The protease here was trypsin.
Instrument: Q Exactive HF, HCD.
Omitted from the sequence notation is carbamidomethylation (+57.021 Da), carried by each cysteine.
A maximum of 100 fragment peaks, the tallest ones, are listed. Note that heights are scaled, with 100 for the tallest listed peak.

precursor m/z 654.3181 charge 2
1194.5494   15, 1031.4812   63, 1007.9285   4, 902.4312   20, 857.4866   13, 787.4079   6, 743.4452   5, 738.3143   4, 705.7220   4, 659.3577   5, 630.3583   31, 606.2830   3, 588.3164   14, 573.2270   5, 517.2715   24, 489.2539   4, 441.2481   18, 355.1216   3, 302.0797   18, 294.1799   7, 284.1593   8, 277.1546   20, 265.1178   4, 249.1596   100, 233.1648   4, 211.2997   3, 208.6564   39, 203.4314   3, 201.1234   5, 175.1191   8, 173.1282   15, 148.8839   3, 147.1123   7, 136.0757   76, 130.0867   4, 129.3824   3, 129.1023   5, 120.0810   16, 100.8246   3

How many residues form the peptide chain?
A total of 10 residues.

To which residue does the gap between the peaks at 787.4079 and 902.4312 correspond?
Subtraction gives 115.0233, which matches the residue mass of aspartate (D) (115.0269).

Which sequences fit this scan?
  LYEDQAFFFK (very strong, 99%)

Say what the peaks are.
a2 = 249.16; immonium Y = 136.08; y8 = 1031.48; y7 = 902.43; b2 = 277.15; y3 = 441.25; immonium F = 120.08; y9 = 1194.55; y4 = 588.32; y2 = 294.18; y1 = 147.11; y6 = 787.41; y5 = 659.36; y1-H2O = 129.10; y1-NH3 = 130.09

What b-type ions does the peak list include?
b2.

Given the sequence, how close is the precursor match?
That is an error of -1.3 ppm, since the calculated m/z is 654.3190.

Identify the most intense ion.
The identity of the m/z 249.1596 peak is a2: the first 2 residues (LY), charge 1+, minus CO.